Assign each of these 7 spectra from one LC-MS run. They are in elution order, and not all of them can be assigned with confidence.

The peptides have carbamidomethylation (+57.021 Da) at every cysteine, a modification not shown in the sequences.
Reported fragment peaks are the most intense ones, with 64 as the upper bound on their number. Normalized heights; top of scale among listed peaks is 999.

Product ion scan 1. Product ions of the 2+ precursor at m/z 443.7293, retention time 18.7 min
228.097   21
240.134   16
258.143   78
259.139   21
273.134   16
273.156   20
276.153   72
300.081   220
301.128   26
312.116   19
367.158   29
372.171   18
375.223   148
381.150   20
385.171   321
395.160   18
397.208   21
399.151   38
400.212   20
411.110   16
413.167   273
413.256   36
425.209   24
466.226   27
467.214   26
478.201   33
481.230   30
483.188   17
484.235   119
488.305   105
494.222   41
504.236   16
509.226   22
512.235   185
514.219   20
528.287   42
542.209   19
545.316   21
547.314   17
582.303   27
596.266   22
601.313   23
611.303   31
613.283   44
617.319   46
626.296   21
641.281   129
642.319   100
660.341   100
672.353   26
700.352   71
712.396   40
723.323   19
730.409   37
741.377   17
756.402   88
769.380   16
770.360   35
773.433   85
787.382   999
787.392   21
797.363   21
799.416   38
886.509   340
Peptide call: VDS(-h2o)DIVEK
Match confidence: possible
Not ruled out: VDSD(-h2o)IVEK - unlikely; VD(-h2o)SDIVEK - unlikely
Observed mass: 885.444 Da
What each peak is under the best match: {"787.382": "y7", "413.167": "DS(-h2o)DI internal", "300.081": "DS(-h2o)D internal", "512.235": "b5", "375.223": "y3", "488.305": "y4", "258.143": "y2-H2O", "276.153": "y2", "494.222": "b5-H2O", "399.151": "b4", "770.360": "y7-NH3", "611.303": "b6", "672.353": "y6", "397.208": "S(-h2o)DIV internal"}

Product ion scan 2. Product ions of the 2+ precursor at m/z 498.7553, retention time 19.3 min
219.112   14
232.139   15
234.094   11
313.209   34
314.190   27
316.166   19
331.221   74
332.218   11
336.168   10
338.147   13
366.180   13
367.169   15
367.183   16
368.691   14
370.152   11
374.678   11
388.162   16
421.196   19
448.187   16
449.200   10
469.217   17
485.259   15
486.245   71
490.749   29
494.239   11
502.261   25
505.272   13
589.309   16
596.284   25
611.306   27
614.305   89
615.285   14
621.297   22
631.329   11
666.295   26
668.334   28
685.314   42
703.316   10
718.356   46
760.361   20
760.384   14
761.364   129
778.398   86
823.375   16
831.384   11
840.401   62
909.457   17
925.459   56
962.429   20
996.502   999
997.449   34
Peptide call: AFFQGDRR
Match confidence: confident
Modifications: none
Elemental formula: C44H65N15O12
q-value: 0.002
Observed mass: 995.496 Da
What each peak is: {"996.502": "p", "761.364": "y6-NH3", "614.305": "y5-NH3", "778.398": "y6", "331.221": "y2", "486.245": "y4-NH3", "925.459": "y7", "313.209": "y2-H2O", "314.190": "y2-NH3", "666.295": "b6", "316.166": "y5(2+)", "485.259": "y4-H2O", "219.112": "b2", "760.384": "y6-H2O", "366.180": "b3", "494.239": "b4", "631.329": "y5"}

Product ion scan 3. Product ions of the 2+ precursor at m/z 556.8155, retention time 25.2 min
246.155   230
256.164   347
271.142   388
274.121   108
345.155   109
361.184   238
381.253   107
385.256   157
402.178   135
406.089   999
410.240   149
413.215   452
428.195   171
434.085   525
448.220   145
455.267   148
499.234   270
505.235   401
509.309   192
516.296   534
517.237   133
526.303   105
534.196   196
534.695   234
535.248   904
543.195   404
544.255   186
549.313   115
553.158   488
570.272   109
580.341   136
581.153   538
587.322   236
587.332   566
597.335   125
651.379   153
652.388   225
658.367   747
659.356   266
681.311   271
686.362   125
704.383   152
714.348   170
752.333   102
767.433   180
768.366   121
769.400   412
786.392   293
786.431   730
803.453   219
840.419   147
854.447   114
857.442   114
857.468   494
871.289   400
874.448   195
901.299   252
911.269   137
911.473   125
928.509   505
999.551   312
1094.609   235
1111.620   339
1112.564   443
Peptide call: unknown
Observed mass: 1111.616 Da

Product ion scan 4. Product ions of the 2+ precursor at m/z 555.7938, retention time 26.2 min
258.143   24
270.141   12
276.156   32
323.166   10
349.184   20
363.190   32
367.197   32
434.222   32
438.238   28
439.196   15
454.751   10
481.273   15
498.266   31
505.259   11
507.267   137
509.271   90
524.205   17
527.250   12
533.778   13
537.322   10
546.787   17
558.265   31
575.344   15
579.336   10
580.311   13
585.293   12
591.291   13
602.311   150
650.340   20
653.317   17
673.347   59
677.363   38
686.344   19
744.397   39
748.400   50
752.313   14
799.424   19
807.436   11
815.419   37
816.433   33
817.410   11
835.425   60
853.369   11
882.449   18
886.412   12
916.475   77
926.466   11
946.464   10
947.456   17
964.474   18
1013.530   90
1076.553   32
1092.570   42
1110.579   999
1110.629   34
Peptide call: PPTAAAPAASEK
Match confidence: confident
Modifications: none
Elemental formula: C48H79N13O17
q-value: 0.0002
Observed mass: 1109.573 Da
What each peak is: {"1110.579": "p", "602.311": "y6", "507.267": "y11(2+)", "509.271": "b6", "1013.530": "y11", "916.475": "y10", "835.425": "b10", "673.347": "y7", "748.400": "b9", "744.397": "y8", "677.363": "b8", "815.419": "y9", "363.190": "y3", "276.156": "y2", "367.197": "b4", "434.222": "y4", "498.266": "y11-H2O(2+)", "438.238": "b5", "258.143": "y2-H2O", "349.184": "b4-H2O", "964.474": "b11", "546.787": "p-H2O(2+)", "585.293": "y6-NH3", "807.436": "a10", "505.259": "y5", "817.410": "b10-H2O", "946.464": "b11-H2O"}

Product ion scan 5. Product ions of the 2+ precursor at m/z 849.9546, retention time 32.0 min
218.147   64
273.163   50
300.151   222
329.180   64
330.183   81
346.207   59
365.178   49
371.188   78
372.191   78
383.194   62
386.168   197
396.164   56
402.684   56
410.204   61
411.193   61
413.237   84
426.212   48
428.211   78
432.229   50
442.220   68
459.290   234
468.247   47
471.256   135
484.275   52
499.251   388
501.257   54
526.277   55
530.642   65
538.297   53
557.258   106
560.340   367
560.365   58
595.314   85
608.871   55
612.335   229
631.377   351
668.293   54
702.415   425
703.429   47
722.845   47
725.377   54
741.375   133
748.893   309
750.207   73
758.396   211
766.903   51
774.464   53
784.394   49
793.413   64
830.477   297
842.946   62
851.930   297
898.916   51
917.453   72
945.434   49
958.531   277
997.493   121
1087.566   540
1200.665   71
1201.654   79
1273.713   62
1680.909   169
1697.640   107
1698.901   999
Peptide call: IAQDALEQQAATLQAK
Match confidence: confident
Modifications: none
Elemental formula: C72H123N21O26
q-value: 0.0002
Observed mass: 1697.895 Da
What each peak is: {"1698.901": "p", "1087.566": "y10", "702.415": "y7", "499.251": "b5", "560.340": "y5", "631.377": "y6", "748.893": "y14-H2O(2+)", "830.477": "y8", "958.531": "y9", "459.290": "y4", "612.335": "b6", "386.168": "EQQ internal", "471.256": "y9-NH3(2+)", "741.375": "b7", "997.493": "b9", "595.314": "b6-NH3", "428.211": "b4", "1200.665": "y11", "218.147": "y2", "329.180": "y3-NH3", "793.413": "y15(2+)", "410.204": "b4-H2O", "411.193": "b4-NH3", "346.207": "y3"}

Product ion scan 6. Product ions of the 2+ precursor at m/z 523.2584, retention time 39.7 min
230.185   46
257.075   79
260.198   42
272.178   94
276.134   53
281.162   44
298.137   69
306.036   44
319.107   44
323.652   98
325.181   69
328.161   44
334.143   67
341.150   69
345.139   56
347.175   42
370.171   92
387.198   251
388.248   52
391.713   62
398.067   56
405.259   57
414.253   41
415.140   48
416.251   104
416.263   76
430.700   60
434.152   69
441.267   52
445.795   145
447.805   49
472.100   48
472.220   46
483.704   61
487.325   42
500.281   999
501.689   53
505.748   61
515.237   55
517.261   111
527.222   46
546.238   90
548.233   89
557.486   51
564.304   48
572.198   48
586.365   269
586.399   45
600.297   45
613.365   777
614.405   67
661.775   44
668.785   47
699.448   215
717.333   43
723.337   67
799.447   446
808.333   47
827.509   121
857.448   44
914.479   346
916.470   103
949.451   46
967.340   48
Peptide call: MDWLLPDR
Match confidence: confident
Modifications: none
Elemental formula: C47H72N12O13S
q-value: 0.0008
Observed mass: 1044.502 Da
What each peak is: {"500.281": "y4", "613.365": "y5", "799.447": "y6", "914.479": "y7", "387.198": "y3", "370.171": "y3-NH3", "546.238": "b4", "391.713": "y6-NH3(2+)", "415.140": "b3-H2O"}

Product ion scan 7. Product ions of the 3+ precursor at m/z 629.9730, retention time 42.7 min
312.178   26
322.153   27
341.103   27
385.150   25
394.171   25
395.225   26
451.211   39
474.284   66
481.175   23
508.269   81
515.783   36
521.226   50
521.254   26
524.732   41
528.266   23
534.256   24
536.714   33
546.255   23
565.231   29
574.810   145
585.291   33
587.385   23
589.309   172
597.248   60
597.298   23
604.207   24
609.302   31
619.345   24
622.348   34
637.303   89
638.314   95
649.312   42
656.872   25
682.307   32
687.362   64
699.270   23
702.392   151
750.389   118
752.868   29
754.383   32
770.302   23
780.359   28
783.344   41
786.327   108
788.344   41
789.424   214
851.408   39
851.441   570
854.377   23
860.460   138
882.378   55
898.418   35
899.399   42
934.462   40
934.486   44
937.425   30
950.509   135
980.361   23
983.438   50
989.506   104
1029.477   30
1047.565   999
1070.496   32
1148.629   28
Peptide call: ALAENN(deam)GDIEASIDWLR
Match confidence: probable
Not ruled out: ALAEN(deam)NGDIEASIDWLR - unlikely
Modifications: deamidation on N6
Elemental formula: C81H126N22O30
Observed mass: 1886.897 Da
What each peak is under the best match: {"789.424": "y6", "589.309": "y4", "702.392": "y5", "860.460": "y7", "786.327": "b8", "989.506": "y8", "474.284": "y3", "597.248": "b6-NH3", "882.378": "b9-NH3", "899.399": "b9", "609.302": "y10(2+)"}

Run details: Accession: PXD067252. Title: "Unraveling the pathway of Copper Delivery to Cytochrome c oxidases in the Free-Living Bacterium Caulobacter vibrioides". The origin of the sample is Caulobacter vibrioides NA1000. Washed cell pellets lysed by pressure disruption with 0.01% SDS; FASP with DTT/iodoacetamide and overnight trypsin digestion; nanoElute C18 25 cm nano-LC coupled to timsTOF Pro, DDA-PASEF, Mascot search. The sample: strain: NA1000; material: whole cells. Digested with trypsin. Instrument used: timsTOF Pro.